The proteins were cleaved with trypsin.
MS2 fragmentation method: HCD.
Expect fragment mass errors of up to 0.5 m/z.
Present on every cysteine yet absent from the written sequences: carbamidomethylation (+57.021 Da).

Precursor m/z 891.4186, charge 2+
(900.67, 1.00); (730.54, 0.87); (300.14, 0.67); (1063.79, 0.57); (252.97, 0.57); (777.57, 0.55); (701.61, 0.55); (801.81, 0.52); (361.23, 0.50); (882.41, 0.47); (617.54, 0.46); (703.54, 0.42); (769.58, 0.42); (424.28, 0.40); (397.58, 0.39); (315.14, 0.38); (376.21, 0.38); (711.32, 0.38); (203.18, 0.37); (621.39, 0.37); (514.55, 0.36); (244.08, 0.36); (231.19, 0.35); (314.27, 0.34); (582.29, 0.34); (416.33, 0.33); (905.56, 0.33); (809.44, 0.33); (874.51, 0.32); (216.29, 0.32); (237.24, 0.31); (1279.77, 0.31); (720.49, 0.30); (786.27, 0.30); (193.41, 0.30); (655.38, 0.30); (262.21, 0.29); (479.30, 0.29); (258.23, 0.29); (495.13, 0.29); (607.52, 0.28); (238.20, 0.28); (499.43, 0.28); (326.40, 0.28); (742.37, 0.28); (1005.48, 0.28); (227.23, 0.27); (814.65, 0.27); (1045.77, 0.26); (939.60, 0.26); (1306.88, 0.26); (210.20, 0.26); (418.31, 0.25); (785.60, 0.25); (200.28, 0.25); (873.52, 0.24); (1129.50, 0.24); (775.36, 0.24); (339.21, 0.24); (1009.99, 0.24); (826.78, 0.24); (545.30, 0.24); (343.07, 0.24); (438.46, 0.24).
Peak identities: [(262.21, "y2 +SR"), (376.21, "y3 +N"), (617.54, "y5 +QI"), (730.54, "y6 +L"), (900.67, "y8 +GI"), (1063.79, "y9 +Y"), (1279.77, "y11 +TD"), (244.08, "b2 +(+27.99)-NT"), (416.33, "b4 +DG"), (939.60, "b9"), (1045.77, "y9-H2O"), (227.23, "b2-NH3"), (216.29, "a2")]
Top candidate: (+27.99)-NTDGSTDYGILQINSR 85%
Modified residues: formylation on the N-terminus; Calculated monoisotopic mass: 1780.8228 Da; Error: -0.1 ppm; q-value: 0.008; Organism: Gallus gallus; Precursor neutral mass: 1780.823 Da; Order taken from the database: N1-T2, D3-G4, T6-D7, Q12-I13, S15-R16